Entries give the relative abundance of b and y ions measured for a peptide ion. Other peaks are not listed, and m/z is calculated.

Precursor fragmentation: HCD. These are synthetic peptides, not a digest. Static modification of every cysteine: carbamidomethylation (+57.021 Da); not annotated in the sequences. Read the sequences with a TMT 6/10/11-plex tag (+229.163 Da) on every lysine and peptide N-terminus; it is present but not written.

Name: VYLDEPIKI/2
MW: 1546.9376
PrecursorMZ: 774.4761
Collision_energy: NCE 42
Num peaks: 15
329.239 100 b1
489.360 43 y2
492.302 53 b2
602.444 4 y3
605.386 14 b3
699.497 46 y4
708.929 4 b8++
720.413 65 b4
828.539 13 y5
849.456 24 b5
943.566 7 y6
946.508 6 b6
1056.650 3 y7
1059.592 4 b7
1219.714 6 y8

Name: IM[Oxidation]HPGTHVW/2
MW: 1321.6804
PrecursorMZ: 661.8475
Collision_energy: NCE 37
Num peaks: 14
205.097 24 y1
304.166 9 y2
343.254 27 b1
391.215 22 b5++
441.224 11 y3
441.739 12 b6++
490.290 39 b2
510.268 34 b7++
559.803 6 b8++
627.349 100 b3
696.346 26 y6
781.423 15 b5
833.405 5 y7
882.471 24 b6

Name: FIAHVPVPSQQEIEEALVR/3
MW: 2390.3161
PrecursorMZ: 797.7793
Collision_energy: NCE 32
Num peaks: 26
175.119 3 y1
349.713 24 b4++
399.247 15 b5++
447.774 3 b6++
458.309 2 y4
490.323 3 b2
497.308 10 b7++
561.360 11 b3
587.351 1 y5
698.419 15 b4
699.865 20 y12++
716.394 3 y6
717.409 2 b11++
749.399 1 y13++
781.930 2 b12++
797.487 100 b5
829.478 3 y7
838.472 1 b13++
958.520 5 y8
993.608 5 b7
1086.579 4 y9
1214.638 2 y10
1301.670 4 y11
1398.722 18 y12
1497.791 1 y13
1594.844 5 y14

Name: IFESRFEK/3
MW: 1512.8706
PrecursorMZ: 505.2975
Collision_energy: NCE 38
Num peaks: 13
326.697 2 y3++
343.254 26 b1
376.276 36 y1
404.748 2 y4++
431.753 12 b5++
448.264 100 y5++
490.323 25 b2
512.785 2 y6++
569.808 6 b7++
586.319 17 y7++
619.365 44 b3
652.387 31 y3
706.397 6 b4

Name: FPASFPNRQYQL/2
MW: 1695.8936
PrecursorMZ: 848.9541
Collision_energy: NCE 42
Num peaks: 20
132.102 3 y1
260.160 3 y2
377.239 100 b1
423.224 1 y3
474.291 8 b2
545.328 15 b3
551.282 2 y4
573.817 5 b8++
632.361 34 b4
637.846 1 b9++
707.383 5 y5
779.429 26 b5
821.426 2 y6
918.479 18 y7
990.525 4 b7
1065.548 5 y8
1146.626 2 b8
1152.580 7 y9
1223.617 5 y10
1320.670 39 y11